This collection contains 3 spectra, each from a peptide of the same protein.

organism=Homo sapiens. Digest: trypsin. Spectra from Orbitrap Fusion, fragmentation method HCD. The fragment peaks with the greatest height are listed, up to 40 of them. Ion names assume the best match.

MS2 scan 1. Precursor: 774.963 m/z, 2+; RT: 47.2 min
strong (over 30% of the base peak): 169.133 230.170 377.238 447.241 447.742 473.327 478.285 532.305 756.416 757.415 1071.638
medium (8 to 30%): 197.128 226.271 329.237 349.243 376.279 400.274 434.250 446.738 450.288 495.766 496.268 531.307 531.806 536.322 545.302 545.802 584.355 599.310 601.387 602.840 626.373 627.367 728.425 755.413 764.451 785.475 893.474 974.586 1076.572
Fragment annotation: y(1) +K[TMT6plex] at 376.279; y(2) +P at 473.327; y(3) +Q at 601.387; y(4) +Y at 764.451; y(6) +PI at 974.586; y(7) +P at 1071.638; y(7)++ at 536.322; b(1) +[TMT6plex]-F at 377.238; b(2) +T at 478.285; b(5) +PPI at 785.475; y(3)-NH3 at 584.355; a(1) at 349.243; a(2) at 450.288; intact tag at 230.170
Sequence: [TMT6plex]-FTPPIYQPK[TMT6plex], 99%

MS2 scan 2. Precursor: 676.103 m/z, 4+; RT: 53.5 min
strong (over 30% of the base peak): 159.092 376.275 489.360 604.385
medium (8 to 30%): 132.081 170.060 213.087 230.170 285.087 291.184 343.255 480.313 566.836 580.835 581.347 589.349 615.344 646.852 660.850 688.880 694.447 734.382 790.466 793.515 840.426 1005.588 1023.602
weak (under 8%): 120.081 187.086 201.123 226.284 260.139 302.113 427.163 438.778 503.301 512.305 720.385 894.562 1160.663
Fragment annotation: y(1) +K[TMT6plex] at 376.275; y(2) +I at 489.360; y(3) +D at 604.385; y(4) +W at 790.466; b(1) +[TMT6plex]-L at 343.255; b(2) +H at 480.313; b(3)++ +T at 291.184; b(4) +L at 694.447; b(5) +V at 793.515; b(6) +T at 894.562; b(7) +E at 1023.602; b(7)++ at 512.305; b(8) +H at 1160.663; b(8)++ at 580.835; b(9)++ +C[Carbamidomethyl] at 660.850; b(10)++ +F at 734.382; b(12)++ +PD at 840.426; b(6)-H2O++ at 438.778; b(7)-H2O at 1005.588; b(7)-H2O++ at 503.301; int(VT) at 201.123; int(PD) at 213.087; int(WD) at 302.113; immonium F at 120.081; immonium W at 159.092; intact tag at 230.170
Sequence: [TMT6plex]-LHTLVTEHC[Carbamidomethyl]FPDMTWDIK[TMT6plex], 99%

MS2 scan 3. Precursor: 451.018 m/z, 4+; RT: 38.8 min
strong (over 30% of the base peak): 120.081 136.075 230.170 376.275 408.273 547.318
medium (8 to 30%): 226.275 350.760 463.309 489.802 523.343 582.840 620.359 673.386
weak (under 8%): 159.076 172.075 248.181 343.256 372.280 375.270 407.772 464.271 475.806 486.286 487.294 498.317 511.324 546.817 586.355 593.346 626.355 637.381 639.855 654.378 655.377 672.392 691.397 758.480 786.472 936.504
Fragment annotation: y(1) +K[TMT6plex] at 376.275; y(2) +F at 523.343; y(3) +N at 637.381; b(1) +[TMT6plex]-I at 343.256; b(2)++ +K[TMT6plex] at 350.760; b(3)++ +D at 408.273; b(4)++ +Y at 489.802; b(5)++ +D at 547.318; b(6)++ +A at 582.840; b(7)++ +N at 639.855; y(3)-NH3 at 620.359; y(4)-NH3 at 691.397; immonium F at 120.081; immonium Y at 136.075; intact tag at 230.170
Sequence: [TMT6plex]-IK[TMT6plex]DYDANFK[TMT6plex], 99%

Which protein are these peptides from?
Large ribosomal subunit protein mL45 (MRPL45, Q9BRJ2).

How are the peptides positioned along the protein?
FTPPIYQPK (41-49), IKDYDANFK (125-133), LHTLVTEHCFPDMTWDIK (160-177).

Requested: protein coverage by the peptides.
In residues: 36 of 306, or 12%.